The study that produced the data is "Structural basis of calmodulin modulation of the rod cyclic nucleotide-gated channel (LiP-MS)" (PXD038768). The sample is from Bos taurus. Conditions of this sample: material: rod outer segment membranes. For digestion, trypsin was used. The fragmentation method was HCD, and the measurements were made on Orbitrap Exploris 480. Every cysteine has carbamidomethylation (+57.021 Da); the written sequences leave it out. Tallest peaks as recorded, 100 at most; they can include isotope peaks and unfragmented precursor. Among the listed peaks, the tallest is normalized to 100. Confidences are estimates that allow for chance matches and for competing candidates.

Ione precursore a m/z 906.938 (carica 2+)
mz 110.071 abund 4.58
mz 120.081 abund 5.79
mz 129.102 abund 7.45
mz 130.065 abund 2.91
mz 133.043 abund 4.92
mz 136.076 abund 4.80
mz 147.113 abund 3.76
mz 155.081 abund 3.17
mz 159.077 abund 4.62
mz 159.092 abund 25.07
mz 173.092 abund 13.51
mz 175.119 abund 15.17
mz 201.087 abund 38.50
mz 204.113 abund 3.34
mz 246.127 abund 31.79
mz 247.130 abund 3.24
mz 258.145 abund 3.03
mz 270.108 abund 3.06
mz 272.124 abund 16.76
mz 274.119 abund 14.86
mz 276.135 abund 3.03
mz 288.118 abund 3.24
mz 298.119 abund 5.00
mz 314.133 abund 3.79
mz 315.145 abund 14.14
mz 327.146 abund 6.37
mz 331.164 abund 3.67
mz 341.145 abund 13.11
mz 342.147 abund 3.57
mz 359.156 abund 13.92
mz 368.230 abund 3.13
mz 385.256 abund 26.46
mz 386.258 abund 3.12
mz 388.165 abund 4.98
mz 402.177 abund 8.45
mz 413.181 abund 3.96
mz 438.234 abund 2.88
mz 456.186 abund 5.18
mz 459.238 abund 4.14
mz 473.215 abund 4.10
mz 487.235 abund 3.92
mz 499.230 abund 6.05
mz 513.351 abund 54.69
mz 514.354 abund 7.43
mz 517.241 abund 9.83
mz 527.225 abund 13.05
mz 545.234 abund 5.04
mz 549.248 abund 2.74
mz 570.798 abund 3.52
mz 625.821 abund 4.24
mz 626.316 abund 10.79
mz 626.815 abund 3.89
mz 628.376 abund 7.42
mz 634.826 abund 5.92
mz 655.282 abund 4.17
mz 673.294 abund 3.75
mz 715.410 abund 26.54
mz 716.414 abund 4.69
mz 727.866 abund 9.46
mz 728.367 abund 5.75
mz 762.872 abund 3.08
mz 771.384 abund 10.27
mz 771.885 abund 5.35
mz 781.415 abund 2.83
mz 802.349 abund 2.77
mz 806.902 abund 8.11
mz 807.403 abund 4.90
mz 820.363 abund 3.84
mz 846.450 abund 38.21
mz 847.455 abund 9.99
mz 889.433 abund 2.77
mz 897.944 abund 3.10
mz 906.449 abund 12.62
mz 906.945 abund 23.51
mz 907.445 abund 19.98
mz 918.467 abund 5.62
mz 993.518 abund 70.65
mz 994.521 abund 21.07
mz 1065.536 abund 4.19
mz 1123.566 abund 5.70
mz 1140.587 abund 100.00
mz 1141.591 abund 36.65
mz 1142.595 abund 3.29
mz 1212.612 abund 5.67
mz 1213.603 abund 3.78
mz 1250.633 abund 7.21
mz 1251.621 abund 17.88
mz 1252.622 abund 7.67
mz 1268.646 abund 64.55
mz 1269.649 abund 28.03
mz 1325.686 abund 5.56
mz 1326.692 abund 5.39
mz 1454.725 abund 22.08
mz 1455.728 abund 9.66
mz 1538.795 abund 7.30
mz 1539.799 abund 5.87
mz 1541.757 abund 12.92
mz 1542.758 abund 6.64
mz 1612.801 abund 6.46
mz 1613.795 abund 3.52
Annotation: imm(F) 120.08, internal-AS 159.08, imm(W) 159.09, a2 173.09, y1 175.12, b2 201.09, internal-EAS-H2O 270.11, b3 272.12, internal-SW 274.12, internal-QF 276.14, internal-EAS 288.12, internal-WQ 315.15, b4-H2O 341.15, b4-H2O 13C 342.15, b4 359.16, y3-NH3 368.23, y3 385.26, y3 13C 386.26, internal-SWQ 402.18, internal-ASWQ 473.22, y4 513.35, y4 13C 514.35, a5 517.24, b5-H2O 527.23, b5 545.23, internal-SWQF 549.25, y9^2 570.80, y10-H2O^2 625.82, y10-NH3^2 626.32, y10-NH3^2 13C 626.82, y5 628.38, y10^2 634.83, b6-H2O 655.28, b6 673.29, y6 715.41, y6 13C 716.41, y11^2 727.87, y11^2 13C 728.37, y12-NH3^2 762.87, y12^2 771.38, y12^2 13C 771.89, b7-H2O 802.35, y13^2 806.90, y13^2 13C 807.40, b7 820.36, y7 846.45, y7 13C 847.46, precursor^2 906.95, precursor^2 13C 907.45, y8 993.52, y8 13C 994.52, y9-NH3 1123.57, y9 1140.59, y9 13C 1141.59, y9 13C2 1142.60, y10-H2O 1250.63, y10-NH3 1251.62, y10-NH3 13C 1252.62, y10 1268.65, y10 13C 1269.65, y11 1454.73, y11 13C 1455.73, y12 1541.76, y12 13C 1542.76, y13 1612.80, y13 13C 1613.80
Assignment: AEASWQFFMSDKPLR (confidence 99%)
Molecular formula: C83H121N21O23S
Intensity explained: 84%
Cleavages seen: 12 of 14
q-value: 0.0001
Taxon: Bos taurus